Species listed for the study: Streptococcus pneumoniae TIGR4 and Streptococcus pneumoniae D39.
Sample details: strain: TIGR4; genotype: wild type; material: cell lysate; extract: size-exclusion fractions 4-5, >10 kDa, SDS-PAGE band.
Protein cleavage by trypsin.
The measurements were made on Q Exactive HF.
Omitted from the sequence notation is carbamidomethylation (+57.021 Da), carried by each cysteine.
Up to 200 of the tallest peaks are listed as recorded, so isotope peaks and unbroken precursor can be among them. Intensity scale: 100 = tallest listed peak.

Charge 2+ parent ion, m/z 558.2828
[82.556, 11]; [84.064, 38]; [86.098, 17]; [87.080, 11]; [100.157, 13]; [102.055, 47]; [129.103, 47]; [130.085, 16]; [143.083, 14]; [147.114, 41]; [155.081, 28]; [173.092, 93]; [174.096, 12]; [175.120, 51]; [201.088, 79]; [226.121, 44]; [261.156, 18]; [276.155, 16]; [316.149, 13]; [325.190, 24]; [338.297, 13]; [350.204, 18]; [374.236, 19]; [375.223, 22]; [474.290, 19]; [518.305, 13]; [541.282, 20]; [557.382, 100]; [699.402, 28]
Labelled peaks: 102.055 (Imm-E), 129.103 (y1-H2O), 130.085 (y1-NH3), 147.114 (y1), 173.092 (a2), 174.096 (a2 iso1), 201.088 (b2), 276.155 (y2), 350.204 (y6^2), 375.223 (y3), 474.290 (y4), 699.402 (y6)
Proposed peptide: AEESPQVVEK
Confidence: 99%
Other candidates: -
Modified residues: none; Monoisotopic mass: 1114.5506 Da; Bonds covered: 6 of 9; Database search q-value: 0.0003; Protein match: Pneumococcal surface protein A (pspA, A0A0H2UMZ8); Position in protein: 31-40; Species: Streptococcus pneumoniae